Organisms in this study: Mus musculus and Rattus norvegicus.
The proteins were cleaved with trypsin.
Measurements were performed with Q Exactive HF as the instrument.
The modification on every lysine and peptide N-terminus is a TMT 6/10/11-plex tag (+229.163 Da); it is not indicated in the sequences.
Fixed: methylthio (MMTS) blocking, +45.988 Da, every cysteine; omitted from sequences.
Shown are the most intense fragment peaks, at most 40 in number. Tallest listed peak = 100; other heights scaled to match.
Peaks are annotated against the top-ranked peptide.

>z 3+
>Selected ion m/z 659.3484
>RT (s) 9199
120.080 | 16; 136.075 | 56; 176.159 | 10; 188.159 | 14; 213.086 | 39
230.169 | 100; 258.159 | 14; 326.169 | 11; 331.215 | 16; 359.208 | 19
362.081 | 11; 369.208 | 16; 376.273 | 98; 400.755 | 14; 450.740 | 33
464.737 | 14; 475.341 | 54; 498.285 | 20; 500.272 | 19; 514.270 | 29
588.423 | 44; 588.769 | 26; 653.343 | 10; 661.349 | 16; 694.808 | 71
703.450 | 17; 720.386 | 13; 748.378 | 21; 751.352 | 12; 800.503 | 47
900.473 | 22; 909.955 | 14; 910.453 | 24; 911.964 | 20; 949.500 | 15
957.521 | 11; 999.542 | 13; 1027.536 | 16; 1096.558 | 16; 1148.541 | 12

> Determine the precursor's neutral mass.
Taking the proton mass 1.00728 off the m/z and then multiplying by 3 gives 1975.023 Da.

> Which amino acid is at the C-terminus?
Lysine, K.

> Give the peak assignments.
376.273 -> y1 +K, 475.341 -> y2 +V, 588.423 -> y3 +L, 703.450 -> y4 +D, 800.503 -> y5 +P, 400.755 -> y5^2+, 949.500 -> y6 +C, 359.208 -> b1 +E, 258.159 -> b2^2+ +R, 464.737 -> b5^2+ +YSY, 1027.536 -> b6 +V, 514.270 -> b6^2+, 588.769 -> b7^2+ +C, 694.808 -> b9^2+ +PD, 751.352 -> b10^2+ +L, 498.285 -> b2-NH3, 661.349 -> b3-NH3, 748.378 -> b4-NH3, 910.453 -> b5-H2O, 331.215 -> a1, 999.542 -> a6, 653.343 -> parent-H2O^3+, 213.086 -> internal PD, 326.169 -> internal PDL, 362.081 -> internal CPD, 136.075 -> Y immonium, 230.169 -> whole tag

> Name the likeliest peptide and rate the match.
ERYSYVCPDLVK - confident

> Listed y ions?
y1, y2, y3, y4, y5 and y6.

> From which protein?
Actin-related protein 3 (Actr3, Q99JY9, Mus musculus), residues 229 to 240 (not unique: other genes encoding it, 1).

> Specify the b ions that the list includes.
b1, b2, b5, b6, b7, b9 and b10.